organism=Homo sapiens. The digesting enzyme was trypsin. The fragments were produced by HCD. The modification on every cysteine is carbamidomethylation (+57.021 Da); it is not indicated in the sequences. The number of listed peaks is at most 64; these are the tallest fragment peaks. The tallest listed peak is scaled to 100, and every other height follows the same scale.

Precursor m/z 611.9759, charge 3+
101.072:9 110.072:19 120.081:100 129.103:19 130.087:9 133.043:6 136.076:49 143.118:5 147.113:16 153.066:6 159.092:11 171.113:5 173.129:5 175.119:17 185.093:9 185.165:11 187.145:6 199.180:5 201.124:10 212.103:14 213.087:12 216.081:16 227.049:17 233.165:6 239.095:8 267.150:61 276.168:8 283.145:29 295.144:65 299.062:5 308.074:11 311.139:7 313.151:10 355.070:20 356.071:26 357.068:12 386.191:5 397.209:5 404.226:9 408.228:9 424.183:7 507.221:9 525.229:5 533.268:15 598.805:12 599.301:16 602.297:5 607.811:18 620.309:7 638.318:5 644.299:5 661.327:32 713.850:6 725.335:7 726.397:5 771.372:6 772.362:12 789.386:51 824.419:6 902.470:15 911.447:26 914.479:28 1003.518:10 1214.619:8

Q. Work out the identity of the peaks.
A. Q immonium 101.072 | F immonium 120.081 | y(1)+ 175.119 | int. PD-CO 185.093 | int. PN 212.103 | int. PD 213.087 | a(2)+ 267.150 | y(2)+ 276.168 | b(2)+ 295.144 | int. PNT 313.151 | y(6)-H2O++ 386.191 | y(3)+ 404.226 | b(3)+ 408.228 | int. PDPN 424.183 | int. PDPNT 525.229 | y(4)+ 533.268 | y(10)-H2O++ 598.805 | y(10)-NH3++ 599.301 | b(5)-H2O+ 602.297 | y(10)++ 607.811 | b(5)+ 620.309 | int. PDPNTL 638.318 | y(5)-NH3+ 644.299 | y(5)+ 661.327 | y(12)++ 713.850 | y(6)-H2O+ 771.372 | y(6)-NH3+ 772.362 | y(6)+ 789.386 | y(7)+ 902.470 | y(8)+ 1003.518 | y(10)+ 1214.619

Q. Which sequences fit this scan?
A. {"FFIPDPNTLQQEQTR": "secure, 99%"}

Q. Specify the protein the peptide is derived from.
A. Tyrosine-protein phosphatase non-receptor type 3 (PTPN3, P26045), residues 109 to 123.